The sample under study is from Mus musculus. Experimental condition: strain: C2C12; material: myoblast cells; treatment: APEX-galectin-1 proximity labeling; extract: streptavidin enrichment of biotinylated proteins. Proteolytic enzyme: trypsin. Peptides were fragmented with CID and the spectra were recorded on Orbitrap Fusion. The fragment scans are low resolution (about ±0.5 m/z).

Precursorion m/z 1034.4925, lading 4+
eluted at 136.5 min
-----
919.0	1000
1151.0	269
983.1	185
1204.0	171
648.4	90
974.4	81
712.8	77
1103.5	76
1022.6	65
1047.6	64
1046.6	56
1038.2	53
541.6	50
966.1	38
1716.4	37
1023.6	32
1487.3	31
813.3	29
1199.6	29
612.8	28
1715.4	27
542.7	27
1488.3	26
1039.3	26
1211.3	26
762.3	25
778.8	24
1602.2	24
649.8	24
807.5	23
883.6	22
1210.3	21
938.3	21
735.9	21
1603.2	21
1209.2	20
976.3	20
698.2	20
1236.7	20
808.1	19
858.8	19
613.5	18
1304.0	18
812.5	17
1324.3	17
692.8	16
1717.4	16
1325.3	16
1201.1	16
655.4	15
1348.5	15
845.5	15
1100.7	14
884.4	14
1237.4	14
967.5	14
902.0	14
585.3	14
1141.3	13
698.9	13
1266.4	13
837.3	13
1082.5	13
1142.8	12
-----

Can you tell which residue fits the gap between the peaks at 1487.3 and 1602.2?
The match is aspartate (D): gap 114.9, residue mass 115.0.

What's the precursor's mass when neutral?
Neutral mass: 4133.941 Da; formula: (m/z − 1.00728) × 4.

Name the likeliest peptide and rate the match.
YDEEGGGEEDQDYDLSQLQQPDTVEPDAIK(+229.16)PVGIR
Match confidence: 0.99
Could also be: none

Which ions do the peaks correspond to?
y10++ 648.4, y20+++ 807.5, y22+++ 883.6, b9 966.1, b18++ 1022.6, y17++ 1046.6, b11 1209.2, b13 1487.3, b13 13C 1488.3, b14 1602.2, b14 13C 1603.2, b15 1715.4

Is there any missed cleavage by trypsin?
None present.

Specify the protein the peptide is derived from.
Cadherin-2 (Cdh2, P15116), residues 773 to 807.